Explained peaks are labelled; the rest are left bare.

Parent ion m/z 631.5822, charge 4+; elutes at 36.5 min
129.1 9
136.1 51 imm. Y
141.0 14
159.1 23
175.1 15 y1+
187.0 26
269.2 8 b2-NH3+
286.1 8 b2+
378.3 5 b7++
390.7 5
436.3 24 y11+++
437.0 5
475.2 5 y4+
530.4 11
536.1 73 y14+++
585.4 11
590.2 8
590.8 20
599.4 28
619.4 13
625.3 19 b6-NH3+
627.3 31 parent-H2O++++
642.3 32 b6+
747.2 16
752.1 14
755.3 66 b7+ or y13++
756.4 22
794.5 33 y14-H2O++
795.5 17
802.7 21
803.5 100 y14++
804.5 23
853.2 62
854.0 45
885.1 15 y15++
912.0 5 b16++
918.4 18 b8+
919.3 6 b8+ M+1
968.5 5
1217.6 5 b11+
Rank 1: ERPTSAIYPSDSFRQSLLGSRR (high)
Formula: C108H175N35O35
Calculated mass: 2522.2990 Da
Intensity explained: 57%
Protein: Rho guanine nucleotide exchange factor 2 (Arhgef2, Q60875)
Position in protein: 118-139
Measured neutral mass: 2522.300 Da

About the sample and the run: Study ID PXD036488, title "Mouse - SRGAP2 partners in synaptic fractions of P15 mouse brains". The sample was prepared from Mus musculus. Experimental condition: strain: Swiss; material: brain synaptic membrane fraction; time: postnatal day 15; extract: co-immunoprecipitation, on-bead tryptic digest. The digestion used trypsin. Peptides were fragmented with HCD and the spectra were recorded on Orbitrap Fusion. The fragment scans are low resolution (about ±0.5 m/z).